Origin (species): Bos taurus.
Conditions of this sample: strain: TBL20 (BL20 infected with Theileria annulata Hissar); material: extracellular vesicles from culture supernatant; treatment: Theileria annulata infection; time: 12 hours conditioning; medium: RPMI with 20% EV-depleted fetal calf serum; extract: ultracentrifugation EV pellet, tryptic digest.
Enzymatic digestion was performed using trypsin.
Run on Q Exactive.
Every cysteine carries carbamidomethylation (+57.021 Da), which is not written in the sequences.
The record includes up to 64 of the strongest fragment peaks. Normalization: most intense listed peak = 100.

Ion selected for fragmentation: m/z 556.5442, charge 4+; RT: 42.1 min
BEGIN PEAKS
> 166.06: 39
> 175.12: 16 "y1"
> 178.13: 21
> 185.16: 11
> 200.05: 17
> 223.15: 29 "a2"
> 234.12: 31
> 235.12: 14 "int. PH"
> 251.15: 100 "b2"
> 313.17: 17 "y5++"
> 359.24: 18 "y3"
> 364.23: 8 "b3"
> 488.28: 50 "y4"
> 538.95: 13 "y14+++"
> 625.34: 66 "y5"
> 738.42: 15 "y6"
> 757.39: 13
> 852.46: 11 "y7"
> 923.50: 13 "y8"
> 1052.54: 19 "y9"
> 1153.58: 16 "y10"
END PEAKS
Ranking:
* LHLGSTPHNLTEANIHELAR: 99%
Calculated monoisotopic mass: 2222.1556 Da | Error: -3.6 ppm | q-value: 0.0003 | Protein: vesicle-fusing ATPase (VPS4A, G3X8E2) | Protein's organism: Bos taurus | Precursor neutral mass: 2222.148 Da | Order taken from the database: L1-H2, G4-T6, P7-L10, L18-A19